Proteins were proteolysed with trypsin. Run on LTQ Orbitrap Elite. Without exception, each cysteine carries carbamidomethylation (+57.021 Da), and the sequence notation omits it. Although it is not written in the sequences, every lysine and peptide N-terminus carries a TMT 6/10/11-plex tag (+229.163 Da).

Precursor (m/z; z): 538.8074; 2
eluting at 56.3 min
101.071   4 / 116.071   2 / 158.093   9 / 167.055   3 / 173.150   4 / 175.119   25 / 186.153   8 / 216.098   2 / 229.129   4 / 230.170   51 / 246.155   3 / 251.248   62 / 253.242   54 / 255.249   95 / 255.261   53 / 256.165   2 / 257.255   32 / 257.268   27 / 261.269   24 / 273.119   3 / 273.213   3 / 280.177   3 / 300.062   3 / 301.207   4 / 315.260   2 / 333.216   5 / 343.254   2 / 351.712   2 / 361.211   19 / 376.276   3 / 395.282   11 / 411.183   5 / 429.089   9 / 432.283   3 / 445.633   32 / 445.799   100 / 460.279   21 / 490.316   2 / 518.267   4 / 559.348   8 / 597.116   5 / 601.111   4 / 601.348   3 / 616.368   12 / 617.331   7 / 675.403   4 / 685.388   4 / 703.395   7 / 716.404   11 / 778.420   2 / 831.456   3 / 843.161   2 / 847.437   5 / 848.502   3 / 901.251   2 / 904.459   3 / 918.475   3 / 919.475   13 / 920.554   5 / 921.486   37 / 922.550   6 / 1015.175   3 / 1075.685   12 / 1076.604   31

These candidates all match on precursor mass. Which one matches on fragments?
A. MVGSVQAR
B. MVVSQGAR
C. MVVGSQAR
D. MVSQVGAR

C - MVVGSQAR. How many b and y ions match? 8 for A, 9 for B, 11 for C and 7 for D.

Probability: 0.99
What each peak is: 230.170 is tag ion, 1076.604 is precursor, 175.119 is y1, 460.279 is b2, 361.211 is b1, 616.368 is b4, 716.404 is y7, 158.093 is y1-NH3, 559.348 is b3, 617.331 is y6, 703.395 is b5, 333.216 is a1, 685.388 is b5-H2O, 229.129 is y2-NH3, 518.267 is y5, 101.071 is imm(Q), 675.403 is a5, 246.155 is y2, 831.456 is b6, 432.283 is a2